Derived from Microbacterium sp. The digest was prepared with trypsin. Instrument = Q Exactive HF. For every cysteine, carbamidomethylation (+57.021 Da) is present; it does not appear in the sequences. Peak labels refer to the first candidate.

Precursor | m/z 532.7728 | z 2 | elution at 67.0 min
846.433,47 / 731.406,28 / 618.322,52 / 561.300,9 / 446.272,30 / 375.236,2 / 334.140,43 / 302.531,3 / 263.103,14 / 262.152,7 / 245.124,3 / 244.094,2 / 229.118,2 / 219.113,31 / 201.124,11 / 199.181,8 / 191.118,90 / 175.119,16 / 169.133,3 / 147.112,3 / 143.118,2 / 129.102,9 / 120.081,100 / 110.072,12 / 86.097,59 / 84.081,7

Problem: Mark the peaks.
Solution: y1 +R = 175.12; y2 +S = 262.15; y3 +L = 375.24; y4 +A = 446.27; y5 +D = 561.30; y6 +G = 618.32; y7 +L = 731.41; y8 +D = 846.43; b2 +AF = 219.11; b3 +D = 334.14; y2-NH3 = 245.12; a2 = 191.12; internal LS = 201.12; internal DL = 229.12; internal GDA = 244.09; internal FD = 263.10; immonium L/I = 86.10; immonium F = 120.08

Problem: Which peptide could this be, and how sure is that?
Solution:
- AFDLGDALSR - 99%